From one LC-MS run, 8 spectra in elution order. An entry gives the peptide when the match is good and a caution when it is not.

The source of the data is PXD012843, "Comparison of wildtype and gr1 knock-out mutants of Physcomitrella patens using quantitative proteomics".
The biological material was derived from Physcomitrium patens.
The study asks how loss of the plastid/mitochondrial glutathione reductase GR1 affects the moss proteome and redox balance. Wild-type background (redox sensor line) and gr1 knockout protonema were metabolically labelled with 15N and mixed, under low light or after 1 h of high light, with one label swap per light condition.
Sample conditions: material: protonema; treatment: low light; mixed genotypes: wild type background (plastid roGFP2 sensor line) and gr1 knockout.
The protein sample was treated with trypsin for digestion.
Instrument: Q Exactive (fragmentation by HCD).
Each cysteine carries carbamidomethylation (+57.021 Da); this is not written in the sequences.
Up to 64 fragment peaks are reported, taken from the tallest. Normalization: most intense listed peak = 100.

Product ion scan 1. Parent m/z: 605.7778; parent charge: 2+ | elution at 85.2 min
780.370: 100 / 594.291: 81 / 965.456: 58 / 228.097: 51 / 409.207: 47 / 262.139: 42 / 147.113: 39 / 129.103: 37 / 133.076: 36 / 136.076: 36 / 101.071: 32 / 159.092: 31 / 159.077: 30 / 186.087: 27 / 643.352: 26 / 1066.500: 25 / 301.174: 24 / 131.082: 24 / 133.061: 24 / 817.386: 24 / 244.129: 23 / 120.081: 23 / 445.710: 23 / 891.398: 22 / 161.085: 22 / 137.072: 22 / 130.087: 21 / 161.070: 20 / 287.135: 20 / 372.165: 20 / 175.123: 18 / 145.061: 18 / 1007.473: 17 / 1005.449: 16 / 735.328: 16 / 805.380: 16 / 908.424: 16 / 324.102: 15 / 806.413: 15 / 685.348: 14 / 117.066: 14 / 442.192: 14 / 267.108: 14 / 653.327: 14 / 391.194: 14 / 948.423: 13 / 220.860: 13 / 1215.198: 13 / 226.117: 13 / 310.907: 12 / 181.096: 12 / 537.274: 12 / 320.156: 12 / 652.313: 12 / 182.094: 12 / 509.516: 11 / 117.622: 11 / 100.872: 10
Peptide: GSTGQWGQFDK (confidence 0.99)
Chemical formula: C53H75N15O18
Calculated mass: 1209.5415 Da
Backbone bonds with an ion: 9 of 10
Fragment annotation:
immonium Q: 101.071
a(2): 117.066
immonium F: 120.081
y(1)-H2O: 129.103
y(1)-NH3: 130.087
internal TG-CO: 131.082
b(2): 145.061
y(1): 147.113
internal TG: 159.077
immonium W: 159.092
internal GQ: 186.087
b(3)-H2O: 228.097
y(2)-H2O: 244.129
y(2): 262.139
internal TGQ: 287.135
internal GQW: 372.165
y(3)-H2O: 391.194
y(3): 409.207
y(7)-H2O++: 445.710
y(4): 537.274
y(5): 594.291
y(6): 780.370
y(7)-NH3: 891.398
y(7): 908.424
y(8)-NH3: 948.423
y(8): 965.456
y(9): 1066.500

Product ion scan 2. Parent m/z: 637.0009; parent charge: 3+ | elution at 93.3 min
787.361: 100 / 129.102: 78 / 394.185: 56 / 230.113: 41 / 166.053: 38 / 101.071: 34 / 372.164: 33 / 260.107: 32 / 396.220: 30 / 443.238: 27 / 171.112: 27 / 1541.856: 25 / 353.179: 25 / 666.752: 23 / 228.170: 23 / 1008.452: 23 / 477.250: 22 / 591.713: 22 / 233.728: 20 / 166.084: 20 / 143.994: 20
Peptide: KVPGLQIGQEAPQEEER via the M+1 peak (confidence 0.60)
Fragment annotation:
immonium Q: 101.071
b(2): 228.170
y(6)++: 394.185
y(6): 787.361

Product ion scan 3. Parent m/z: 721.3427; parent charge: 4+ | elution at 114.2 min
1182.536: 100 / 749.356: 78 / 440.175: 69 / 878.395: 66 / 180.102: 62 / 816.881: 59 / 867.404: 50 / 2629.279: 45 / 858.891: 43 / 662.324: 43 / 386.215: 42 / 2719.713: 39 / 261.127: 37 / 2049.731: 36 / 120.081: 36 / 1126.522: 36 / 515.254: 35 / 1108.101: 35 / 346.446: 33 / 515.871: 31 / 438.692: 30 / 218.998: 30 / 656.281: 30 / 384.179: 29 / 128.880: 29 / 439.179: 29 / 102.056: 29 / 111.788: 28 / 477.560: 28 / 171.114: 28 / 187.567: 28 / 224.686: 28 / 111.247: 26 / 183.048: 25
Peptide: SPSHTIEVHLGNSSGETPTAESFEPNR via the M+2 peak (confidence 0.90)
Chemical formula: C121H186N36O46
Calculated mass: 2879.3322 Da
Backbone bonds with an ion: 7 of 26
Fragment annotation:
immonium E: 102.056
immonium F: 120.081
y(3): 386.215
y(4): 515.254
y(5): 662.324
y(6): 749.356
b(16)++: 816.881
b(17)-NH3++: 858.891
b(17)++: 867.404
y(7): 878.395

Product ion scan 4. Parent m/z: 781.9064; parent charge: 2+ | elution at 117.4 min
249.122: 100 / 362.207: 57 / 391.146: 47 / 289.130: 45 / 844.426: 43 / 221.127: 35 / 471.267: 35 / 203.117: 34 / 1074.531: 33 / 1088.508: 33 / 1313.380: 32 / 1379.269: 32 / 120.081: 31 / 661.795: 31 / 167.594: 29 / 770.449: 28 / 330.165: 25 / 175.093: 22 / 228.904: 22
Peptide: TFLLNEGSSAAPAAGR via the M+1 peak (confidence 0.85)
Chemical formula: C67H108N20O23
Calculated mass: 1560.7896 Da
Backbone bonds with an ion: 4 of 15
Fragment annotation:
immonium F: 120.081
a(2): 221.127
b(2): 249.122
b(3): 362.207
y(5): 471.267
y(10): 844.426
b(11)-NH3: 1074.531

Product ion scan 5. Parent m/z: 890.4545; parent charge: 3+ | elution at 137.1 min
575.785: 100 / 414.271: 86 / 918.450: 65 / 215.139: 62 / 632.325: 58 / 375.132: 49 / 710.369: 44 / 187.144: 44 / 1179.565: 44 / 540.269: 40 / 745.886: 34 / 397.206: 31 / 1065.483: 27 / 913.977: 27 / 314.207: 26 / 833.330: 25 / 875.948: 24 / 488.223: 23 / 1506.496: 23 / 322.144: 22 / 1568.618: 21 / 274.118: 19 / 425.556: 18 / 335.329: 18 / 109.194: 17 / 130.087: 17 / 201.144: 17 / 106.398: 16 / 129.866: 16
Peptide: TLVAYHEAGHALVGALM(ox)PEYDPVAK via the M+1 peak (confidence 0.90)
Chemical formula: C121H186N30O36S
Calculated mass: 2667.3367 Da
Backbone bonds with an ion: 10 of 24
Fragment annotation:
y(1)-NH3: 130.087
a(2): 187.144
b(2): 215.139
b(3): 314.207
y(4): 414.271
b(10)++: 540.269
b(11)++: 575.785
b(12)++: 632.325
b(14)++: 710.369
b(15)++: 745.886
b(17)++: 875.948
y(8): 918.450
y(9): 1065.483

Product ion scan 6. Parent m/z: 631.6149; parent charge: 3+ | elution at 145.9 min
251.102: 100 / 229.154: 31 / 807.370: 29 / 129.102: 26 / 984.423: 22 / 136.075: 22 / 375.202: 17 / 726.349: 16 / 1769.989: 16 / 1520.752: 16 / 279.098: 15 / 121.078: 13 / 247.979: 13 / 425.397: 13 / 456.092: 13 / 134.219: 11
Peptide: DYSDGELKEELFCMR via the M+1 peak (confidence 0.60)
Fragment annotation:
immonium Y: 136.075
a(2): 251.102
b(2): 279.098
y(5): 726.349
y(13)++: 807.370
y(7): 984.423

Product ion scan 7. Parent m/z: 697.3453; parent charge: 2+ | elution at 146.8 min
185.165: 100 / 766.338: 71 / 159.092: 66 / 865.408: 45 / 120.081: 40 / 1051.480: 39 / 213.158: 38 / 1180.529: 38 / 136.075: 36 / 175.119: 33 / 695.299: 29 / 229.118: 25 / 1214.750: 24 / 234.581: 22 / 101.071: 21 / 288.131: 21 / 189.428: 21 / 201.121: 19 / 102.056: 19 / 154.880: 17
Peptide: IVEWVAEDFER via the M+1 peak (confidence 0.99)
Chemical formula: C64H93N15O20
Calculated mass: 1391.6721 Da
Backbone bonds with an ion: 6 of 10
Fragment annotation:
immonium E: 102.056
immonium F: 120.081
immonium W: 159.092
y(1): 175.119
a(2): 185.165
b(2): 213.158
internal VE: 229.118
y(5): 695.299
y(6): 766.338
y(7): 865.408
y(8): 1051.480
y(9): 1180.529

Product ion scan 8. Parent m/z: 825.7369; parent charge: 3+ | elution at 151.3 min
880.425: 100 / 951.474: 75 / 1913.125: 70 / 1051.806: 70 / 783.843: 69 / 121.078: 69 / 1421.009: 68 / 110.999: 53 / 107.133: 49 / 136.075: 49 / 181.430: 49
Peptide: KTDTYLGTAQEDTVAVDFAWSR via the M+1 peak (confidence 0.60)
Fragment annotation:
immonium Y: 136.075
b(8): 880.425
b(9): 951.474